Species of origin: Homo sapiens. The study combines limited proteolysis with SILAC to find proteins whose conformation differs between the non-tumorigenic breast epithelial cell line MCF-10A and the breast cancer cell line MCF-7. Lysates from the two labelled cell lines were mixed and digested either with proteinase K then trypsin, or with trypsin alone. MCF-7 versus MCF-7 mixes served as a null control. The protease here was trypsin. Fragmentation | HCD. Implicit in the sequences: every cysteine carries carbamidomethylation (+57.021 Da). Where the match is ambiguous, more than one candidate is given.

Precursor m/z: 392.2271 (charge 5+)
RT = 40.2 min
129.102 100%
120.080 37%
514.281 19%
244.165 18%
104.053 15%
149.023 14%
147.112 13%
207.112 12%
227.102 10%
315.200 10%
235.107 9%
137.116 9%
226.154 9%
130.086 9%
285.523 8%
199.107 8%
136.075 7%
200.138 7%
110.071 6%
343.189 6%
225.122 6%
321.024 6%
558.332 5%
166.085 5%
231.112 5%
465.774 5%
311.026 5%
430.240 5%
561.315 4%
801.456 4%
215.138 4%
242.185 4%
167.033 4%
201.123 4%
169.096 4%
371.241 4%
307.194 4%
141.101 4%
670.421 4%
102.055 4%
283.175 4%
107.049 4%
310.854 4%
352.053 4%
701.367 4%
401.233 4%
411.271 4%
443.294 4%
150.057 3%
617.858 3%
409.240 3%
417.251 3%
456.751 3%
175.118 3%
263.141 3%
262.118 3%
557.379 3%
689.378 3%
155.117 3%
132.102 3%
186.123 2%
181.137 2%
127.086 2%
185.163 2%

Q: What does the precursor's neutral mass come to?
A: In daltons, 1956.099, from (m/z − 1.00728) × 5.

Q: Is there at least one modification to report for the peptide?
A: No modification to report.

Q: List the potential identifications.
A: LKGPKFKMPEMNIKAPK (prob. 0.99)

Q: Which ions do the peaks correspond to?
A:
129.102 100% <y1-H2O>
120.080 37% <F immonium>
514.281 19% <y9^2>
244.165 18% <y2>
104.053 15% <M immonium>
149.023 14% <?>
147.112 13% <y1>
207.112 12% <?>
227.102 10% <?>
315.200 10% <y3>
235.107 9% <?>
137.116 9% <?>
226.154 9% <y2-H2O>
130.086 9% <y1-NH3>
285.523 8% <?>
199.107 8% <?>
136.075 7% <?>
200.138 7% <?>
110.071 6% <?>
343.189 6% <y9^3>
225.122 6% <?>
321.024 6% <?>
558.332 5% <?>
166.085 5% <?>
231.112 5% <?>
465.774 5% <?>
311.026 5% <?>
430.240 5% <GPKF internal>
561.315 4% <?>
801.456 4% <y7>
215.138 4% <?>
242.185 4% <b2>
167.033 4% <?>
201.123 4% <?>
169.096 4% <?>
371.241 4% <?>
307.194 4% <?>
141.101 4% <b3-H2O^2>
670.421 4% <y6>
102.055 4% <E immonium>
283.175 4% <KGP internal>
107.049 4% <?>
310.854 4% <b8^3>
352.053 4% <?>
701.367 4% <b12^2>
401.233 4% <y7^2>
411.271 4% <KGPK internal>
443.294 4% <y4>
150.057 3% <?>
617.858 3% <?>
409.240 3% <?>
417.251 3% <?>
456.751 3% <y8-H2O^2>
175.118 3% <?>
263.141 3% <?>
262.118 3% <?>
557.379 3% <?>
689.378 3% <?>
155.117 3% <?>
132.102 3% <?>
186.123 2% <?>
181.137 2% <?>
127.086 2% <?>
185.163 2% <?>

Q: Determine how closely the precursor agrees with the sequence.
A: Since the calculated m/z is 392.2283, the error works out to -3.1 ppm.

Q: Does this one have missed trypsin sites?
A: 4, C-terminal to K2, K5, K7 and K14.

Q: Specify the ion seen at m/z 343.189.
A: Peak m/z 343.189 -> y9^3: the last 9 residues (PEMNIKAPK), charge 3+.

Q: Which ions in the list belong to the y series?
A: y1, y2, y3, y4, y6, y7 and y9.